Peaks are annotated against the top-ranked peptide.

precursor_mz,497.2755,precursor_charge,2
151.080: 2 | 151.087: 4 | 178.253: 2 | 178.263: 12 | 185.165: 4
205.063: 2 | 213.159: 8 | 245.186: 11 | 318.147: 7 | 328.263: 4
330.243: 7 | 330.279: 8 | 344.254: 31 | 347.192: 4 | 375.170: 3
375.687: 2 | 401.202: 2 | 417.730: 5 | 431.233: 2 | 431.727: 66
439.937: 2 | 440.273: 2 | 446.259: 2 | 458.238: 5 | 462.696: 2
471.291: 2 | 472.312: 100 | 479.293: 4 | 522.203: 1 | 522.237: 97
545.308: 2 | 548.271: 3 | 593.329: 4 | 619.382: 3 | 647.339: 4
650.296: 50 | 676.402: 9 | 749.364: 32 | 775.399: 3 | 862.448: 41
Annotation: 245.186 y(2) +LL | 344.254 y(3) +V | 472.312 y(4) +Q | 619.382 y(5) +F | 676.402 y(6) +G | 205.063 b(2) +GM(ox) | 318.147 b(3) +I | 375.170 b(4) +G | 522.237 b(5) +F | 650.296 b(6) +Q | 749.364 b(7) +V | 862.448 b(8) +L | 458.238 b(5)-CH4SO | 185.165 internal-VL-CO | 213.159 internal-VL
Plausible peptides: {"GM(ox)IGFQVLL": "99%"}
Precursor error: -0.0 ppm
Matched intensity: 72%
Likely co-fragmented peptide: SLAEFVQSL, 2+, precursor 497.27. Ions: 347.192 y(3) | 401.202 b(4) | 446.259 y(4) | 548.271 b(5) | 593.329 y(5) | 647.339 b(6) | 775.399 b(7)

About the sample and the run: This one is from Homo sapiens. The sample: material: brain tumor tissue; clinical group: medulloblastoma; extract: HLA class I immunoprecipitation (W6/32). No digest: the peptides were measured without adding a protease. Measured on Orbitrap Fusion Lumos (CID).